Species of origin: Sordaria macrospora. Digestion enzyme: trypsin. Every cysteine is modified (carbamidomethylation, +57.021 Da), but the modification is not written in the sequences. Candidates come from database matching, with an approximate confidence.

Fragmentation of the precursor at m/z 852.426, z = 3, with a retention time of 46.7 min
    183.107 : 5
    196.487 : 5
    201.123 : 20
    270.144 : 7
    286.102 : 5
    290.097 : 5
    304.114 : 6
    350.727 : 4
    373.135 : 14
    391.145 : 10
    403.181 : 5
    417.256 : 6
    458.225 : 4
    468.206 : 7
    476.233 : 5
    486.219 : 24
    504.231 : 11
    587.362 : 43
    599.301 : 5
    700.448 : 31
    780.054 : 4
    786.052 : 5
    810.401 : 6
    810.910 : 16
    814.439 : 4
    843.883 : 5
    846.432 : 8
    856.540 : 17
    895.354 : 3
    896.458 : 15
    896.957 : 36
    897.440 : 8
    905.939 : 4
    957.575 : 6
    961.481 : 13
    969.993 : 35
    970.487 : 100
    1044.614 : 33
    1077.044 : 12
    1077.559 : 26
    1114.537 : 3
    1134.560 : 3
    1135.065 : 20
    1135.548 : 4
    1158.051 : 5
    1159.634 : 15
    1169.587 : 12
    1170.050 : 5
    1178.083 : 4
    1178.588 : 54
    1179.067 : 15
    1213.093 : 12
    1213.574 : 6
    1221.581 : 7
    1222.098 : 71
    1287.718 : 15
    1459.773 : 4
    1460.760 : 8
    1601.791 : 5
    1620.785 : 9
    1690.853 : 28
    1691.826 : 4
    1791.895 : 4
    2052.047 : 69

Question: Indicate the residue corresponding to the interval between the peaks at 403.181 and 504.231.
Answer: The difference is 101.050, which corresponds to threonine (T), residue mass 101.048.

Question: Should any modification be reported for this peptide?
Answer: Modifications to report: none.

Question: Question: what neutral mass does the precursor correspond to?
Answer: From (m/z − 1.00728) × 3 we get 2554.256 Da.

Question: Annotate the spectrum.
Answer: {"417.256": "y3 +NRK", "587.362": "y5 +GI", "700.448": "y6 +I", "350.727": "y6²⁺", "856.540": "y8 +GV", "957.575": "y9 +T", "1044.614": "y10 +S", "1159.634": "y11 +D", "1287.718": "y12 +K", "1459.773": "y14 +GD", "810.401": "y15²⁺ +C", "1690.853": "y16 +A", "1791.895": "y17 +T", "896.458": "y17²⁺", "969.993": "y18²⁺ +F", "2052.047": "y19 +I", "1077.044": "y20²⁺ +T", "1134.560": "y21²⁺ +D", "1178.083": "y22²⁺ +S", "1221.581": "y23²⁺ +S", "201.123": "b2 +IS", "403.181": "b4 +SD", "504.231": "b5 +T", "1601.791": "y15-H2O", "961.481": "y18-NH3²⁺", "1169.587": "y22-NH3²⁺", "1213.093": "y23-NH3²⁺", "270.144": "b3-H2O", "486.219": "b5-H2O", "599.301": "b6-H2O", "476.233": "a5", "846.432": "parent-H2O³⁺", "286.102": "int(SDT-H2O)", "290.097": "int(SSD)", "304.114": "int(SDT)", "391.145": "int(SSDT)"}

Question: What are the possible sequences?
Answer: ISSDTIFTACGDKDSTGVIGINRK
Conf.: good
Other contenders: nothing close

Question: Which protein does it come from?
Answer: Clathrin heavy chain (SMACR_05963, A0A8S8ZQY1), residues 302 to 325.